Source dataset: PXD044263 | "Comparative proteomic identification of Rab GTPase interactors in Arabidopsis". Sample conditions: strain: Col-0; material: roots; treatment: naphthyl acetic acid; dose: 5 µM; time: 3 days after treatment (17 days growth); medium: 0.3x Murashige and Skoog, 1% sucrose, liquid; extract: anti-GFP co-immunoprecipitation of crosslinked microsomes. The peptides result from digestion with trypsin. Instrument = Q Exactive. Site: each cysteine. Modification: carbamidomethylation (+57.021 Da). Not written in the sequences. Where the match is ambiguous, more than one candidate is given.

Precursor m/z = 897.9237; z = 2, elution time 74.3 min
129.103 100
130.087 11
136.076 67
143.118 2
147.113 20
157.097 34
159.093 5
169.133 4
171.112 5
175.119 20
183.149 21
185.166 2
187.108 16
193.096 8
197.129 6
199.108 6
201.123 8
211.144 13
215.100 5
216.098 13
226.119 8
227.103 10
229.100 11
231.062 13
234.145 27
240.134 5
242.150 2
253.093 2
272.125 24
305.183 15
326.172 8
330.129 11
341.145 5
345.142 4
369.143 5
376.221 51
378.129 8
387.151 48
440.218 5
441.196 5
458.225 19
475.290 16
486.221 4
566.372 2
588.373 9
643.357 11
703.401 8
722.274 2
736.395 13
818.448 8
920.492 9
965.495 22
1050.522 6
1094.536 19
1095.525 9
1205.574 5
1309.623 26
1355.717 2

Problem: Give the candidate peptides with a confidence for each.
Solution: GVDDVSQEFDDLVAASK, 0.99

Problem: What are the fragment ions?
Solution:
129.103  a(2)
130.087  y(1)-NH3
143.118  int(VA-CO)
147.113  y(1)
157.097  b(2)
171.112  int(VA)
187.108  int(VS)
216.098  int(SQ)
231.062  int(DD)
234.145  y(2)
242.150  int(VAA)
272.125  b(3)
305.183  y(3)
330.129  int(VDD)
345.142  int(SQE)
369.143  b(4)-H2O
376.221  y(4)
378.129  int(FDD)
387.151  b(4)
458.225  a(5)
475.290  y(5)
486.221  b(5)
588.373  y(6)
703.401  y(7)
965.495  y(9)
1094.536  y(10)
1205.574  y(11)-NH3
1309.623  y(12)

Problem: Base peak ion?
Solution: At m/z 129.103: a(2), corresponding to the first 2 residues (GV), charge 1+, minus CO.

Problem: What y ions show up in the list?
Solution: y1, y2, y3, y4, y5, y6, y7, y9, y10 and y12.

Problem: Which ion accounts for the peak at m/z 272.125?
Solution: At m/z 272.125: b(3), corresponding to the first 3 residues (GVD), charge 1+.